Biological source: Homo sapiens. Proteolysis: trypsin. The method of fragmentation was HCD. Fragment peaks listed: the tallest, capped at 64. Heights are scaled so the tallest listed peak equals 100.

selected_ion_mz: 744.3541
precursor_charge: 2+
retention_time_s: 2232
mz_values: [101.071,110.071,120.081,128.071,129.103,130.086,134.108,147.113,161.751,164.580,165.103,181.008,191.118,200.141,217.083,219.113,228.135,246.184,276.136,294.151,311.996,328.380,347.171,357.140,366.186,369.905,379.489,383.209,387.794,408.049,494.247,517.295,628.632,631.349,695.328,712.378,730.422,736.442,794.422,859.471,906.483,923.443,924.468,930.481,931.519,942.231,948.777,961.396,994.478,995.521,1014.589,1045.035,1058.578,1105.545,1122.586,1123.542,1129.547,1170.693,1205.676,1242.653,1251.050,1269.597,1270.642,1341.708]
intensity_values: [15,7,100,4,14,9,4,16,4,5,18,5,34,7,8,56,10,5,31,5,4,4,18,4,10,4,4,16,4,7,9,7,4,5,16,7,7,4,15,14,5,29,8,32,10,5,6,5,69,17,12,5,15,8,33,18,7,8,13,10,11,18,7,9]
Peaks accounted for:
* 147.113 = y1
* 294.151 = y2
* 695.328 = y5
* 923.443 = y7
* 994.478 = y8
* 1269.597 = y10
* 219.113 = b2
* 366.186 = b3
* 494.247 = b4
* 129.103 = y1-18
* 130.086 = y1-17
* 276.136 = y2-18
* 930.481 = y8-64
* 191.118 = a2
* 347.171 = AFQ internal
* 101.071 = imm. Q
* 120.081 = imm. F
Candidates, best first:
#1 FAFQAEVNRMM[Oxidation]K	75%
#2 FAFQAEVNRM[Oxidation]MK	15%
Precursor neutral mass: 1486.694 Da